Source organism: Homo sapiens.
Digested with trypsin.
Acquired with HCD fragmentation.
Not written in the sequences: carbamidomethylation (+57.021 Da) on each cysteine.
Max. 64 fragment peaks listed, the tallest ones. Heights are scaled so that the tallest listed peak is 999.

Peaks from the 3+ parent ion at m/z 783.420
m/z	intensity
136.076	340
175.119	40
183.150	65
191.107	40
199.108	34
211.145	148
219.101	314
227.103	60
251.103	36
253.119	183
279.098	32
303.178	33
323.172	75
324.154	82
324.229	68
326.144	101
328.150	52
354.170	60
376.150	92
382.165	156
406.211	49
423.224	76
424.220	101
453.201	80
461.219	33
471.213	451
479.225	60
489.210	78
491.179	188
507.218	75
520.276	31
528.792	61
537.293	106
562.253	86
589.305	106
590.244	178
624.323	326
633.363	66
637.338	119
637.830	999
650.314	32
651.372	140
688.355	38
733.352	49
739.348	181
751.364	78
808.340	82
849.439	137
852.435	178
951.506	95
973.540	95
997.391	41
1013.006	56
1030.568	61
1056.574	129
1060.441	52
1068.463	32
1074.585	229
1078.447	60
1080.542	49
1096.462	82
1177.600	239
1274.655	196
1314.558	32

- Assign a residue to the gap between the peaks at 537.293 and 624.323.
  Difference 87.030, in line with serine (S) (residue mass 87.032).

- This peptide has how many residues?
  21 residues.

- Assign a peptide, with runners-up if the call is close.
  IPIPETPPQTPPQ(+0.98)VLDSPHQR
Conf.: firm
Other candidates: none

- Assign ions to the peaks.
  175.119 = y1; 303.178 = y2; 537.293 = y4; 624.323 = y5; 739.348 = y6; 852.435 = y7; 951.506 = y8; 1080.542 = y9; 1177.600 = y10; 589.305 = y10²⁺; 1274.655 = y11; 637.830 = y11²⁺; 688.355 = y12²⁺; 849.439 = y15²⁺; 1013.006 = y18²⁺; 211.145 = b2; 324.229 = b3; 651.372 = b6; 973.540 = b9; 1074.585 = b10; 633.363 = b6-H2O; 1056.574 = b10-H2O; 183.150 = a2; 199.108 = TP internal; 227.103 = PE internal; 323.172 = PPQ internal; 324.154 = PPQ(+0.98) internal; 328.150 = PET internal; 423.224 = PPQ(+0.98)V internal; 424.220 = TPPQ internal; 650.314 = PETPPQ internal

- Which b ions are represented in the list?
  b2, b3, b6, b9 and b10.

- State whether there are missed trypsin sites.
  No.